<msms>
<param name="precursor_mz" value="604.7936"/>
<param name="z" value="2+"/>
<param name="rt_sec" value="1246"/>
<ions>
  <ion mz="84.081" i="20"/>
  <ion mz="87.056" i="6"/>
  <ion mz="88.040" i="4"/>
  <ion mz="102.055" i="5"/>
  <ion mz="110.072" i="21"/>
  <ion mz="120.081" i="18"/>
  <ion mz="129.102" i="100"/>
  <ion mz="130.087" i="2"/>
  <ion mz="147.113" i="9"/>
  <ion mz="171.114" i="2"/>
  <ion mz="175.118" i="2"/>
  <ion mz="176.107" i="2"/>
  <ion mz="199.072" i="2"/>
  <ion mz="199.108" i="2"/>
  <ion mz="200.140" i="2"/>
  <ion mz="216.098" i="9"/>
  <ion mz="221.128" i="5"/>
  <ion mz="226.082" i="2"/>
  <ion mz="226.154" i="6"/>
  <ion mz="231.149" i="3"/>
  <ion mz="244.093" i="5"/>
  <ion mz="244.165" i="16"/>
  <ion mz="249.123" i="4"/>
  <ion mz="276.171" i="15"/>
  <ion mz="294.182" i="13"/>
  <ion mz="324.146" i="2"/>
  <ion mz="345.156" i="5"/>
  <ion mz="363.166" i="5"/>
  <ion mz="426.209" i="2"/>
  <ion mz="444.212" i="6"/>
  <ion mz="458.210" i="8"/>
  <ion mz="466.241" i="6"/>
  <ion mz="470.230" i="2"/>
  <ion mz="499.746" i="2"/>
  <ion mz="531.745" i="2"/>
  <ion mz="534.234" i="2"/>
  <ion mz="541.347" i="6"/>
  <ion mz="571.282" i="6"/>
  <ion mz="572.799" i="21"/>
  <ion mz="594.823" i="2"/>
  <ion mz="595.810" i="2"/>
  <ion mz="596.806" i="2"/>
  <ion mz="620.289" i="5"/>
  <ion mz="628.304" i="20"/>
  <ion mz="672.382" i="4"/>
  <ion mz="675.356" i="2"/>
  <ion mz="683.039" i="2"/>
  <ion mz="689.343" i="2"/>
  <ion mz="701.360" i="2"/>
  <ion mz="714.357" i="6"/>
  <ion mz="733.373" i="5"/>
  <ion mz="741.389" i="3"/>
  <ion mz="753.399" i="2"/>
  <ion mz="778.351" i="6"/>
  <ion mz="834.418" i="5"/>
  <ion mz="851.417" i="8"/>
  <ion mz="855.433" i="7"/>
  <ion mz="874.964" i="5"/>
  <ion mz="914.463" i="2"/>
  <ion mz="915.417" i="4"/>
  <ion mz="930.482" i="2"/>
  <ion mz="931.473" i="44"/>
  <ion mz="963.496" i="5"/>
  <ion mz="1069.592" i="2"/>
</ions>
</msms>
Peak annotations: 147.113 = y1+, 294.182 = y2+, 675.356 = y5+, 534.234 = b4+, 778.351 = b6+, 915.417 = b7+, 458.210 = b7++, 531.745 = b8++, 129.102 = y1-H2O+, 130.087 = y1-NH3+, 276.171 = y2-H2O+, 714.357 = b6-CH4SO+, 851.417 = b7-CH4SO+, 572.799 = parent-CH4SO++, 84.081 = imm(K-NH3), 102.055 = imm(E), 110.072 = imm(H), 120.081 = imm(F)
Peptide candidates:
#1 TRM[Oxidation]EPFHFK: highly likely
Modified residues: oxidation on M3
Chemical formula: C55H81N15O14S
Calculated mass: 1207.5808 Da
Precursor error: -6.8 ppm
Matched intensity: 53%
Species: Homo sapiens
Measured neutral mass: 1207.573 Da

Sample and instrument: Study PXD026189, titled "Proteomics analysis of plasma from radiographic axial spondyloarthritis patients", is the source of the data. Taxonomy: Homo sapiens. Sample conditions: material: depleted plasma; treatment: adalimumab; clinical group: axial spondyloarthritis, non-responder. The peptides come from proteins digested with trypsin. Instrument: Q Exactive HF.